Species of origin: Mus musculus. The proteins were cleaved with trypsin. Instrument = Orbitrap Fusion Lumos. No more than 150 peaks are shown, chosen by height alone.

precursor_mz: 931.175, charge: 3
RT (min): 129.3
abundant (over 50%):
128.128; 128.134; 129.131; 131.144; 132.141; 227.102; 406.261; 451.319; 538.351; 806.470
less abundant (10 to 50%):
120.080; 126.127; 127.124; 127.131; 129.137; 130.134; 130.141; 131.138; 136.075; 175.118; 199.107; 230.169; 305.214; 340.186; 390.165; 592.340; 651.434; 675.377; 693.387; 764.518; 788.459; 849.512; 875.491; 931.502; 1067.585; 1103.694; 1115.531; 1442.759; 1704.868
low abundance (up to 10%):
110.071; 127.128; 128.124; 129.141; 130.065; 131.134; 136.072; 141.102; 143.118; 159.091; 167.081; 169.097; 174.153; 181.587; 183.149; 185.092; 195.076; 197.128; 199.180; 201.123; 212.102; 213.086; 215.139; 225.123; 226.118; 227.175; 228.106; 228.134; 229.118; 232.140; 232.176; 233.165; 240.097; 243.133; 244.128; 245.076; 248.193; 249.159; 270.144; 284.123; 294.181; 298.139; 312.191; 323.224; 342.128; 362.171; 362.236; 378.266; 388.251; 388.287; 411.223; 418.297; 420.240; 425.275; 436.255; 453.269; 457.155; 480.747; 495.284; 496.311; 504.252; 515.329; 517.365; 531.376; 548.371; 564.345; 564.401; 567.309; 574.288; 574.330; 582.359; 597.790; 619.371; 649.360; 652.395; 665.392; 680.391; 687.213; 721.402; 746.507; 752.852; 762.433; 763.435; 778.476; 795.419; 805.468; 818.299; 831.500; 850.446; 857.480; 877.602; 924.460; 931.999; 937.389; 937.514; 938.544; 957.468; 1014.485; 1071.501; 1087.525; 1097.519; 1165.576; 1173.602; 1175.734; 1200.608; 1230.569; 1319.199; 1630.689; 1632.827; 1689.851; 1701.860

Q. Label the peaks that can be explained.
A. 451.319 is y1 +K(+304.21), 538.351 is y2 +S, 651.434 is y3 +L, 764.518 is y4 +I, 877.602 is y5 +I, 1103.694 is y7 +PE, 406.261 is b1 +(+304.21)-T, 592.340 is b2 +W, 693.387 is b3 +T, 806.470 is b4 +L, 957.468 is b5 +C(+47.98), 1014.485 is b6 +G, 1115.531 is b7 +T, 746.507 is y4-18, 574.330 is b2-18, 675.377 is b3-18, 788.459 is b4-18, 1097.519 is b7-18, 378.266 is a1, 564.345 is a2, 665.392 is a3, 778.476 is a4, 141.102 is internal AP-28, 169.097 is internal AP, 197.128 is internal TL-18, 199.107 is internal TP, 199.180 is internal II-28, 201.123 is internal LS, 215.139 is internal TL, 225.123 is internal EI-18, 227.102 is internal PE, 227.175 is internal II, 243.133 is internal EI, 298.139 is internal APE, 340.186 is internal PEI, 390.165 is internal PEY, 411.223 is internal LAPE, 453.269 is internal PEII, 574.288 is internal PEYLA, 136.075 is Y immonium, 159.091 is W immonium, 305.214 is tag ion, 126.127 is reporter, 127.124 is reporter, 127.128 is reporter, 127.131 is reporter, 128.124 is reporter, 128.128 is reporter, 128.134 is reporter, 129.131 is reporter, 129.137 is reporter, 129.141 is reporter, 130.134 is reporter, 130.141 is reporter, 131.134 is reporter, 131.138 is reporter, 131.144 is reporter, 132.141 is reporter, 228.106 is internal PE M+1

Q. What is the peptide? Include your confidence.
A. (+304.21)-TWTLC(+47.98)GTPEYLAPEIILSK(+304.21) (90%)